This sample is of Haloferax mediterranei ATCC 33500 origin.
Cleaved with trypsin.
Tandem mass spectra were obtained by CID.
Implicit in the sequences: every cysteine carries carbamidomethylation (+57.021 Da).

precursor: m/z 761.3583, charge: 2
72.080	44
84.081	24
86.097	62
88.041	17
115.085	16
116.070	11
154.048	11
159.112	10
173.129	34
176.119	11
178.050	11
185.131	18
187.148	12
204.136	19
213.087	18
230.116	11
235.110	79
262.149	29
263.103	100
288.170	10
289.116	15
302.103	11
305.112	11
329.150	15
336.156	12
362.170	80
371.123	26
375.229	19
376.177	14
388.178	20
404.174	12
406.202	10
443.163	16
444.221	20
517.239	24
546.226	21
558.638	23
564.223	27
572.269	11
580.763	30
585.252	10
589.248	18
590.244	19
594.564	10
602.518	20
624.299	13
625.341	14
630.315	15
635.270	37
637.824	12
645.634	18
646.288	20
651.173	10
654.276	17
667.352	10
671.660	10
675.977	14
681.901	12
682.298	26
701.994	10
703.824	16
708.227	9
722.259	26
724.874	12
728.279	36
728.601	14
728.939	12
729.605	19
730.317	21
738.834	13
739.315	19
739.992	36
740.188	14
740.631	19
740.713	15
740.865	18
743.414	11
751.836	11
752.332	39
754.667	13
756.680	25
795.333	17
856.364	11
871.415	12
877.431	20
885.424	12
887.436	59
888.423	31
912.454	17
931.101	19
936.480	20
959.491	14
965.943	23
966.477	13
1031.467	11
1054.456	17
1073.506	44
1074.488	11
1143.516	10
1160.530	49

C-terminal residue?
Arginine, i.e. R.

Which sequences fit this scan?
DFVSDAPDWNISR
Match confidence: secure, 99%
Next best: none in contention

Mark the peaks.
262.149 is y2; 375.229 is y3; 887.436 is y7; 444.221 is y7(2+); 1073.506 is y9; 1160.530 is y10; 580.763 is y10(2+); 630.315 is y11(2+); 263.103 is b2; 362.170 is b3; 564.223 is b5; 635.270 is b6; 1143.516 is y10-NH3; 546.226 is b5-H2O; 88.041 is a1; 235.110 is a2; 752.332 is parent-H2O(2+); 72.080 is imm. V; 86.097 is imm. L/I